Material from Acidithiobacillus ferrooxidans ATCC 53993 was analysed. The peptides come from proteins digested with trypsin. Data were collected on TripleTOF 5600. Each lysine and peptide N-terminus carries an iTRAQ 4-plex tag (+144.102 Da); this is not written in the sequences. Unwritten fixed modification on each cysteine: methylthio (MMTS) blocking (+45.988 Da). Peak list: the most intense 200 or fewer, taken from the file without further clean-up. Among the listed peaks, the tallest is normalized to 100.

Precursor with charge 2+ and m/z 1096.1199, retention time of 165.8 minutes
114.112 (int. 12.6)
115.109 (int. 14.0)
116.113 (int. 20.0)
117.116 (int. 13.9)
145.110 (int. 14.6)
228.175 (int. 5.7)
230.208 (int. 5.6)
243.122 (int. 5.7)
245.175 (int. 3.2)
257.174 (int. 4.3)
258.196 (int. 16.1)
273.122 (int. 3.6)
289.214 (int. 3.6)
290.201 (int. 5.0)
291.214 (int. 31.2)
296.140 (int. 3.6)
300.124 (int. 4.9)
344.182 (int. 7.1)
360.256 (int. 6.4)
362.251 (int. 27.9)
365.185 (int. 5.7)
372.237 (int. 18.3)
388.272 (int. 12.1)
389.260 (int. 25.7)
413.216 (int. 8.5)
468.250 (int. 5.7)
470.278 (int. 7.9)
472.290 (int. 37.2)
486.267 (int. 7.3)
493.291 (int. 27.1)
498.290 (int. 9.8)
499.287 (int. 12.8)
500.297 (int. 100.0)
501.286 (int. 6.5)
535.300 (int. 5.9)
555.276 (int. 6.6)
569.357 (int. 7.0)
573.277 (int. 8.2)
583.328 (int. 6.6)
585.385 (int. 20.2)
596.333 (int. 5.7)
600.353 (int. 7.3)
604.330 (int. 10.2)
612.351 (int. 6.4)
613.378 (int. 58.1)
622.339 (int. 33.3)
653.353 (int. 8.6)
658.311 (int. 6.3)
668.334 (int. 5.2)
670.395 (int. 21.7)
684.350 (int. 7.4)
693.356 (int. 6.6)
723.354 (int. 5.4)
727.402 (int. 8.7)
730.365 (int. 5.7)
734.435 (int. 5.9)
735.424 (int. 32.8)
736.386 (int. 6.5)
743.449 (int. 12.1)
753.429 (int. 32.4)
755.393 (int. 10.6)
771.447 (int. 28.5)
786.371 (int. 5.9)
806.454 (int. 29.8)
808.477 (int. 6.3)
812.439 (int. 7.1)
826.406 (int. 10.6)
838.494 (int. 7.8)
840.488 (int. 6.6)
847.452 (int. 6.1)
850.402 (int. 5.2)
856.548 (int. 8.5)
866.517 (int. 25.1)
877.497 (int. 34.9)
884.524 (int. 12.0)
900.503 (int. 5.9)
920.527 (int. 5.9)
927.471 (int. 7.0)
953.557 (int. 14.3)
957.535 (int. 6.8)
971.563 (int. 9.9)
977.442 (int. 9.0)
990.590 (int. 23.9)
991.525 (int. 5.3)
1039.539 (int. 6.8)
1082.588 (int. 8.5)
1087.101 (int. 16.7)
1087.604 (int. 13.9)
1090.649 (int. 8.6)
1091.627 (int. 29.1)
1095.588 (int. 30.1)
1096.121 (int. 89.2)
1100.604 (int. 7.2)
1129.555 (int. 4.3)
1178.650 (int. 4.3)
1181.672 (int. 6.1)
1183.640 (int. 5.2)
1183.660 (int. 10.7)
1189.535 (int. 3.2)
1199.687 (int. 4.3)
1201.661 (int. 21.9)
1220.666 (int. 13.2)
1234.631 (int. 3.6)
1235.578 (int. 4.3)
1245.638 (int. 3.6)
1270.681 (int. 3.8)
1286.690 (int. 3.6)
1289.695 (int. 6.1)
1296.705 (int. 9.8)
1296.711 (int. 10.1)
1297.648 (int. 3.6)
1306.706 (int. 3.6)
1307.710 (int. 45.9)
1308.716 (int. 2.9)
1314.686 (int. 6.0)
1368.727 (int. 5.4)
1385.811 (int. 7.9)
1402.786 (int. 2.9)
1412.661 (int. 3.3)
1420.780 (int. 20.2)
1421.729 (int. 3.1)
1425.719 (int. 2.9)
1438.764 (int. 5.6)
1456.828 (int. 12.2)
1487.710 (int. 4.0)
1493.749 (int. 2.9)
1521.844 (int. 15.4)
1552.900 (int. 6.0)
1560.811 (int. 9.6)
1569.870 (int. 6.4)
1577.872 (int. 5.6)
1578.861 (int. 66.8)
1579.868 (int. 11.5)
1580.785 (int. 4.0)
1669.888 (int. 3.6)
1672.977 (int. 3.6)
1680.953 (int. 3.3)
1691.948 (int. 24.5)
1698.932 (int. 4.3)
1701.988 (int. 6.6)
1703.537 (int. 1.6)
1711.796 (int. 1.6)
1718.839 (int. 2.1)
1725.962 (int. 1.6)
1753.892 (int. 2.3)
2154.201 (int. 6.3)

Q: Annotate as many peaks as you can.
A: y1 +K at 291.214 | y2 +A at 362.251 | y3 +M at 493.291 | y4 +E at 622.339 | y5 +I at 735.424 | y6 +A at 806.454 | y7 +A at 877.497 | y8 +L at 990.590 | y9 +T at 1091.627 | y10 +E at 1220.666 | y11 +S at 1307.710 | y12 +L at 1420.780 | y13 +T at 1521.844 | y14 +G at 1578.861 | y15 +I at 1691.948 | b1 +L at 258.196 | b2 +N at 372.237 | b3 +Q at 500.297 | b4 +I at 613.378 | b5 +G at 670.395 | b6 +T at 771.447 | b7 +L at 884.524 | b8 +S at 971.563 | b9 +E at 1100.604 | b10 +T at 1201.661 | b13 +LAA at 1456.828 | b14 +I at 1569.870 | b15 +E at 1698.932 | y4-H2O at 604.330 | y11-H2O at 1289.695 | y12-H2O at 1402.786 | y14-H2O at 1560.811 | b6-H2O at 753.429 | b7-H2O at 866.517 | b8-H2O at 953.557 | b9-H2O at 1082.588 | b10-H2O at 1183.660 | b11-H2O at 1296.711 | b12-NH3 at 1368.727 | b14-NH3 at 1552.900 | b15-H2O at 1680.953 | a4 at 585.385 | a6 at 743.449 | precursor-H2O++ at 1087.101 | precursor++ at 1096.121 | internal ETL at 344.182 | internal NQIG at 413.216 | tag ion at 145.110 | reporter ion at 114.112 | reporter ion at 115.109 | reporter ion at 116.113 | reporter ion at 117.116 | precursor-H2O++ 13C at 1087.604 | y11 13C at 1308.716 | y14 13C at 1579.868

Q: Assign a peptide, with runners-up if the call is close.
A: LNQIGTLSETLAAIEMAK
Reliability: high, 99%

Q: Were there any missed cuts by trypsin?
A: Zero.

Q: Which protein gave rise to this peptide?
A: Enolase (eno, B5EPM7), residues 337 to 354.

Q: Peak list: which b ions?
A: b1, b2, b3, b4, b5, b6, b7, b8, b9, b10, b13, b14 and b15.